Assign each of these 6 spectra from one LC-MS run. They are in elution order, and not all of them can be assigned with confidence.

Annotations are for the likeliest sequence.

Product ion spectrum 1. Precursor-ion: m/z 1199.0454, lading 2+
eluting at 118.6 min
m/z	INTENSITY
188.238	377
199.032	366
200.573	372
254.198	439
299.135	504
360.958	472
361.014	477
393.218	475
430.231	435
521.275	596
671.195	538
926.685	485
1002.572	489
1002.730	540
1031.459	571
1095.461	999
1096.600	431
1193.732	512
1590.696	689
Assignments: 393.218 -> y3 +M[Oxidation]VK, 521.275 -> y4 +Q, 1095.461 -> y9, 430.231 -> b4, 1031.459 -> y9-64, 1590.696 -> y14-64
Assignment: LTNTVDVMDEAISDQEDQM[Oxidation]VK
Match probability: 0.60
Other candidates: none in contention
Precursor neutral mass: 2396.076 Da

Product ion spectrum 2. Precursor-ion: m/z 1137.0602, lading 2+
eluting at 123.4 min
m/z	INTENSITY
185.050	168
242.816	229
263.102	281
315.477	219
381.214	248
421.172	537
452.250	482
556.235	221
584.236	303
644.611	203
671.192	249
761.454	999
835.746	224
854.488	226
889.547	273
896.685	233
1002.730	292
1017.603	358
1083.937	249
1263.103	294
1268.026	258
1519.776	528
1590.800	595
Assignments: 381.214 -> y3 +SFK, 452.250 -> y4 +A, 761.454 -> y7 +PVL, 889.547 -> y8 +K, 1017.603 -> y9 +Q, 1519.776 -> y14, 1590.800 -> y15 +A, 421.172 -> b4, 584.236 -> b5 +Y, 263.102 -> FD internal
Assignment: SAFDYVAGENSDQKPVLASFK
Match probability: 0.90
Other candidates: none in contention
Mods: none
Error: +2.1 ppm
Matched intensity: 60%
Backbone bonds with an ion: 9 of 20
Source protein: Hydrogenase, iron-sulfur binding protein, putative (CT1248, Q8KD09)
Species: Chlorobaculum tepidum
Precursor neutral mass: 2272.106 Da
Order not shown by the fragments: S1-D4, G8-D12, P15-L17, S19-K21

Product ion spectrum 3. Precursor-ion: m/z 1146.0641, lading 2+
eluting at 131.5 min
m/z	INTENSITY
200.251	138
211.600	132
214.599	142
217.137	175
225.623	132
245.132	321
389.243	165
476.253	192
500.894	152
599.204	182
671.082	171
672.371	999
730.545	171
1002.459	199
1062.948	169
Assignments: 389.243 -> y3 +IEK, 245.132 -> b2 +ML, 672.371 -> b6, 217.137 -> a2
Assignment: MLVQSIGSNESVTGTDPWIEK
Match probability: 0.60
Other candidates: none in contention
Precursor neutral mass: 2290.114 Da

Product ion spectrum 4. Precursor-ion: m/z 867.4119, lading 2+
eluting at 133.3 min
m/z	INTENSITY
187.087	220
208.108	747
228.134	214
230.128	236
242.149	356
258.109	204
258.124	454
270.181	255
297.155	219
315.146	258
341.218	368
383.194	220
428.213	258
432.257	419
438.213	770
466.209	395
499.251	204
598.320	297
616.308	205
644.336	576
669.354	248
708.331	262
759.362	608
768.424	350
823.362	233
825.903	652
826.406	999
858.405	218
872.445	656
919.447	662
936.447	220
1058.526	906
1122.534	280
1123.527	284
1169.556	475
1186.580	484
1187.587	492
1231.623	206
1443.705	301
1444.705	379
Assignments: 432.257 -> y4, 708.331 -> y6 +M[Oxidation]E, 823.362 -> y7 +D, 936.447 -> y8 +L, 1122.534 -> y9 +W, 297.155 -> b3 +QPA, 644.336 -> y6-64, 759.362 -> y7-64, 872.445 -> y8-64, 1058.526 -> y9-64, 1186.580 -> y10-64, 1443.705 -> y12-64, 208.108 -> b2-18, 466.209 -> b4-17, 858.405 -> precursor-17^2, 1187.587 -> y10-64+i, 1444.705 -> y12-64+i
Assignment: QPAWQWLDM[Oxidation]ESAVR as its M+1 isotope
Match probability: 0.90
Other candidates: none in contention
Mods: oxidation on M9
Matched intensity: 47%
Backbone bonds with an ion: 6 of 13
Precursor neutral mass: 1732.809 Da (M+1 peak)
Order not shown by the fragments: Q1-A3, W4-Q5, M9-E10, S11-R14

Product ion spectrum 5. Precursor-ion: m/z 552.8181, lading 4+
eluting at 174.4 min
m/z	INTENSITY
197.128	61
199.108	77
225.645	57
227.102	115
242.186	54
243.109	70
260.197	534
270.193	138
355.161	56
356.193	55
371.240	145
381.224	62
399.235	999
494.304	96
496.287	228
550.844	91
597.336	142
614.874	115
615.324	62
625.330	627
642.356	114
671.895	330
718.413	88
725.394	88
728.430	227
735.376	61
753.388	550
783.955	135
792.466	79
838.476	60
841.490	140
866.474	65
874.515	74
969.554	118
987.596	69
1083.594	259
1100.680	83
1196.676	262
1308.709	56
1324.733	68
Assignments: 260.197 -> y2 +LK, 718.413 -> y6, 874.515 -> y7 +R, 987.596 -> y8 +L, 494.304 -> y8^2, 1100.680 -> y9 +L, 550.844 -> y9^2, 614.874 -> y10^2 +Q, 671.895 -> y11^2 +N, 792.466 -> y13^2 +QL, 270.193 -> b2 +RI, 399.235 -> b3 +E, 496.287 -> b4 +P, 625.330 -> b5 +E, 753.388 -> b6 +Q, 866.474 -> b7 +L, 242.186 -> y2-18, 783.955 -> y13-17^2, 381.224 -> b3-18, 735.376 -> b6-18, 371.240 -> a3, 597.336 -> a5, 725.394 -> a6, 838.476 -> a7, 197.128 -> PV internal, 199.108 -> EP-28 internal, 227.102 -> EP internal, 243.109 -> NQ internal, 355.161 -> PEQ internal, 356.193 -> QLN internal
Assignment: RIEPEQLNQLLRPVFDLK
Match probability: 0.99
Other candidates: none in contention
Mods: none
Error: +0.3 ppm
Matched intensity: 80%
Backbone bonds with an ion: 12 of 17
Source protein: Pyruvate, phosphate dikinase (ppd, Q8KBV0)
Species: Chlorobaculum tepidum
Precursor neutral mass: 2207.243 Da
Order not shown by the fragments: R1-I2, P13-D16, L17-K18

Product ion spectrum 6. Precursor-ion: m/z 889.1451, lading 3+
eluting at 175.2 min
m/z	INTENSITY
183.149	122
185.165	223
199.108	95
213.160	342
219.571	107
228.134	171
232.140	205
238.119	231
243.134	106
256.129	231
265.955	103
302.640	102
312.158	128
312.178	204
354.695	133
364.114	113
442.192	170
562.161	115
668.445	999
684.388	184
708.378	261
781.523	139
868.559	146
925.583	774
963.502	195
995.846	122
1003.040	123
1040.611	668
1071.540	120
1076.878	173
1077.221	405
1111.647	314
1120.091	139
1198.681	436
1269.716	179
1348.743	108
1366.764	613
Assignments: 232.140 -> y2 +GR, 668.445 -> y6, 781.523 -> y7 +L, 868.559 -> y8 +S, 925.583 -> y9 +G, 1040.611 -> y10 +D, 1111.647 -> y11 +A, 1198.681 -> y12 +S, 1269.716 -> y13 +A, 1366.764 -> y14 +P, 238.119 -> SAP-18 internal, 243.134 -> EL internal, 256.129 -> SAP internal, 442.192 -> PASAD internal
Assignment: FLQNGPELLESAPASADGSLPILLGR
Match probability: 0.90
Other candidates: none in contention
Mods: none
Error: +0.4 ppm
Matched intensity: 58%
Backbone bonds with an ion: 10 of 25
Source protein: ABC transporter permease (CT1103, Q8KDE9)
Species: Chlorobaculum tepidum
Precursor neutral mass: 2664.413 Da
Order not shown by the fragments: F1-A12, P21-L24, G25-R26

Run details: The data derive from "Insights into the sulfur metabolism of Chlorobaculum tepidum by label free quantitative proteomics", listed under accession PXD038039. The sample under study is from Chlorobaculum tepidum TLS. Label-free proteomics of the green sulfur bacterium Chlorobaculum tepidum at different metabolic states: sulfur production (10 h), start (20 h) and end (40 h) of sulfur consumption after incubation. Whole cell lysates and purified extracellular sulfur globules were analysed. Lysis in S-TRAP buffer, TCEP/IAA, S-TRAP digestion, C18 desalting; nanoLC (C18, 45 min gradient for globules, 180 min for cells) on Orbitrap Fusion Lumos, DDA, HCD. Conditions of this sample: material: whole cell lysate; time: 40 hours post incubation. Enzyme used for proteolysis: trypsin. Note that fragmentation was by HCD.